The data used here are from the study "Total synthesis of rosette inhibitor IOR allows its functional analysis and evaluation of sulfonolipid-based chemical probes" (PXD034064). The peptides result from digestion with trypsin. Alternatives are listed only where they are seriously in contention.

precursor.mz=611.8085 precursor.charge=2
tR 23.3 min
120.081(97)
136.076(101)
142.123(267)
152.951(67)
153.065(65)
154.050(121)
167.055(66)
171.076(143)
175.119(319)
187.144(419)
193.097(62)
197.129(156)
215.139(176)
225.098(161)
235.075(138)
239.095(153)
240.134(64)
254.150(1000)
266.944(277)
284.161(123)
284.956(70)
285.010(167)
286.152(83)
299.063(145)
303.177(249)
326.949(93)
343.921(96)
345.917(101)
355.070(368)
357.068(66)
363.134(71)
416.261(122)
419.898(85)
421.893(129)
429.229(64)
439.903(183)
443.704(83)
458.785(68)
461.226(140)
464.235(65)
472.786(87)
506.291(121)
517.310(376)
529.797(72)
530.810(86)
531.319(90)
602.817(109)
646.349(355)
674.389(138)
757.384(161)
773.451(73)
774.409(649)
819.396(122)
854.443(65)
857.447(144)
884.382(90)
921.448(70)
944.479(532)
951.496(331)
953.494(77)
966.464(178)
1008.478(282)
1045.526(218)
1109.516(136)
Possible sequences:
#1 ITSM(+15.99)QETIQR (prob. 99%)
Mods: oxidation on M4
Elemental formula: C49H87N15O19S
Calculated mass: 1221.6023 Da
Precursor error: +0.1 ppm
Explained intensity: 44%
Bonds covered: 9 of 9
Precursor neutral mass: 1221.602 Da
What each peak is: 175.12 (y1); 187.14 (a2); 197.13 (b2-H2O); 215.14 (b2); 284.16 (b3-H2O); 286.15 (y2-NH3); 303.18 (y2); 363.13 (internal SM(+15.99)Q); 416.26 (y3); 429.23 (y7-CH4SO²⁺); 461.23 (y7²⁺); 517.31 (y4); 646.35 (y5); 757.38 (y6-NH3); 774.41 (y6); 857.45 (y7-CH4SO); 921.45 (y7); 944.48 (y8-CH4SO); 1008.48 (y8); 1045.53 (y9-CH4SO); 1109.52 (y9)